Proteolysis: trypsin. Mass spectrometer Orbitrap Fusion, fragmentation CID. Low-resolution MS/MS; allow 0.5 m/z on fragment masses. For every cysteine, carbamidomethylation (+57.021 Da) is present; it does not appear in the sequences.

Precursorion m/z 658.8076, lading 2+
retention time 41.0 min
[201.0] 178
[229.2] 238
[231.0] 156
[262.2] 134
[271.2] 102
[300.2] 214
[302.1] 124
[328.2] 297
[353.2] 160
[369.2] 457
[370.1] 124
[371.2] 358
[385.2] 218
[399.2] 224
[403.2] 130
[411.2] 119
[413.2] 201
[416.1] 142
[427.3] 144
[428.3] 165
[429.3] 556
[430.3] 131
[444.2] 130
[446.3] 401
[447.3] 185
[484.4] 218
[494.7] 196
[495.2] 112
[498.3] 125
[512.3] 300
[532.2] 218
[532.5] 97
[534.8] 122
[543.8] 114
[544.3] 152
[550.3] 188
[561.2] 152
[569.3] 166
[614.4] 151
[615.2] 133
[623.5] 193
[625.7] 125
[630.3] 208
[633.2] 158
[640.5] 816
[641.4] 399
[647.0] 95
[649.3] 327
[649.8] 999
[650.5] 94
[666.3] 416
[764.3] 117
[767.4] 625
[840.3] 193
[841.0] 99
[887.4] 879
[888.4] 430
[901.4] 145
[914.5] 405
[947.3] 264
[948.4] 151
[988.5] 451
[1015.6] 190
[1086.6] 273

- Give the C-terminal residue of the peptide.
  R, arginine.

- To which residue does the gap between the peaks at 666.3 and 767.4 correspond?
  The difference is 101.1, which corresponds to threonine (T), residue mass 101.0.

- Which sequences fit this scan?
  TEATFTGTM[Oxidation]VSR [confident]

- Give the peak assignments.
  m/z 231.0: b2
m/z 262.2: y2
m/z 302.1: b3
m/z 385.2: b4-H2O
m/z 403.2: b4
m/z 532.2: b5-H2O
m/z 543.8: y10^2
m/z 550.3: b5
m/z 633.2: b6-H2O
m/z 649.8: prec-H2O^2
m/z 666.3: y6
m/z 767.4: y7
m/z 914.5: y8
m/z 1015.6: y9
m/z 1086.6: y10

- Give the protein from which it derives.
  Uncharacterized protein (AB1Y20_020885, A0AB34JUU1), residues 833 to 844.

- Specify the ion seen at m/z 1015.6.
  m/z 1015.6 is due to y9, that is, the last 9 residues (TFTGTMVSR), charge 1+.

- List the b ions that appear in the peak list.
  b2, b3, b4 and b5.

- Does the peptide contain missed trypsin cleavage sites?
  None.